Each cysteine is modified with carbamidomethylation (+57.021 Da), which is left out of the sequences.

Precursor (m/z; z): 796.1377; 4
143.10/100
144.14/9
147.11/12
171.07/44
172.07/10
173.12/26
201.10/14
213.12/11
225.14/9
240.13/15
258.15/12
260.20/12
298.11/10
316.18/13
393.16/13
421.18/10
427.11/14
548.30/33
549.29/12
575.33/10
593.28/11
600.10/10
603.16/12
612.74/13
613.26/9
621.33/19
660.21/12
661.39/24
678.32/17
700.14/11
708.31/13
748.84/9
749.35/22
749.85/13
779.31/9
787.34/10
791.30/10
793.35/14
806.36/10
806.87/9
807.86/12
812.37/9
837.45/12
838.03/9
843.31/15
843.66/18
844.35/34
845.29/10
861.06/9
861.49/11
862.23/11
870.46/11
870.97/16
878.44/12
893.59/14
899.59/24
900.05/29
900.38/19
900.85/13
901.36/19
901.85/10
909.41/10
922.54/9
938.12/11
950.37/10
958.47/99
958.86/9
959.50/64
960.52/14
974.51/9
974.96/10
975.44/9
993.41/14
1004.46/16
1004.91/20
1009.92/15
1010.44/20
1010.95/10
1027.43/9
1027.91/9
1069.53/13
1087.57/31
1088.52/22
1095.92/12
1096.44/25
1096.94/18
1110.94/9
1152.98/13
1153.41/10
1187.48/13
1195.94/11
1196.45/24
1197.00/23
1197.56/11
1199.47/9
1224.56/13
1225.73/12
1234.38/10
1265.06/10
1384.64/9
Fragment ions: 143.10 a2+; 147.11 y1+; 171.07 b2+; 240.13 b3-H2O+; 258.15 b3+; 260.20 y2+; 548.30 y5+; 549.29 y5+ 13C; 661.39 y6+; 791.30 b8+; 844.35 y8-NH3+; 845.29 y8-NH3+ 13C; 861.49 y8+; 878.44 b9+; 899.59 b18++ or y25+++; 901.36 y16++; 958.47 y9+; 974.96 y17++ or b28+++; 1010.44 y18++; 1069.53 y10-H2O+; 1087.57 y10+; 1088.52 y10+ 13C; 1096.44 y20++; 1224.56 y11+; 1225.73 y11+ 13C; 1265.06 y23++; 1384.64 y12+
Assignment: AVSIDPAHSLGDAFGMDLCHEPSIISSNLK [0.99]
Modifications: only the fixed ones; Calculated monoisotopic mass: 3180.5220 Da; Mass error: -0.1 ppm; Backbone bonds with an ion: 17 of 29; Protein: Arsenite-activated ATPase ArsA (Tery_2327, Q112M5); Residues: 375-404; Protein's organism: Trichodesmium erythraeum; Observed mass: 3180.522 Da; Residues the ladder does not order: A1-V2, I4-A7, G11-D12, A13-F14, G15-L18, S23-I24, S26-N28

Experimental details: Species: Trichodesmium erythraeum IMS101. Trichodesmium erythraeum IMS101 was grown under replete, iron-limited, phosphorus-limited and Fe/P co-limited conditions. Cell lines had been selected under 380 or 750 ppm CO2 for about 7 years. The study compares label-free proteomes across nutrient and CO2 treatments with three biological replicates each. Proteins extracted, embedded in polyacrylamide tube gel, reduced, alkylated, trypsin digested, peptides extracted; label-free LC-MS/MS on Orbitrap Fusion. Sample details: strain: IMS101. enzyme=trypsin. Recorded on Orbitrap Fusion. MS2 resolution: low (0.5 m/z tolerance).